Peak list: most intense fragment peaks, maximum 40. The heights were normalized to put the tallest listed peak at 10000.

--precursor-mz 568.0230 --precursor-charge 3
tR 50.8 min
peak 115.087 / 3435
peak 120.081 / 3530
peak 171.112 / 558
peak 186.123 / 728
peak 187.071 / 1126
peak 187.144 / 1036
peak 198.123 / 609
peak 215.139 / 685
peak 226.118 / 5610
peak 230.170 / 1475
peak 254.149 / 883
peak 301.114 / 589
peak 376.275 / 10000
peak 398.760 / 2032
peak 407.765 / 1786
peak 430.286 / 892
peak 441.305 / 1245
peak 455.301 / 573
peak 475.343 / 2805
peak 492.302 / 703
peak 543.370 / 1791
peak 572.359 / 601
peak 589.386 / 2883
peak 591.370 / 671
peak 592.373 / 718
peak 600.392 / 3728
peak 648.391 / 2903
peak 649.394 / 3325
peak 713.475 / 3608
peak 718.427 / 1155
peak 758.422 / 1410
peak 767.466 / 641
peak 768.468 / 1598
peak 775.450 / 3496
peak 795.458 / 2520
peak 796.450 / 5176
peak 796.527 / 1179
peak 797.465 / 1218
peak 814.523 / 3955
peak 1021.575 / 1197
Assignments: 171.11 is internal LG | 187.07 is internal GE | 187.14 is internal LT-CO | 215.14 is internal LT | 230.17 is tag ion | 301.11 is internal GEN | 376.28 is y1 | 430.29 is b2 | 475.34 is y2 | 543.37 is b3 | 572.36 is y3-NH3 | 589.39 is y3 | 600.39 is b4 | 713.48 is b5 | 718.43 is y4 | 758.42 is y5-NH3 | 775.45 is y5 | 814.52 is b6
Best candidate: [TMT6plex]-SILGLTLGENVK[TMT6plex] (99%)
Molecular formula: C71[13C]8H138N16[15N]2O22 | Bonds covered: 10 of 11 | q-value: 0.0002 | Precursor neutral mass: 1701.047 Da | Order taken from the database: S1-I2

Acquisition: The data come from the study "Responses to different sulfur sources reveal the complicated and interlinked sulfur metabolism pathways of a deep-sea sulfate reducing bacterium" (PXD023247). Organism: Oceanidesulfovibrio marinus. Recorded for this sample: run type: fraction series; strain: CS1; material: cells. Cleaved with trypsin. Fragment spectra were generated by HCD and measured on Q Exactive Plus.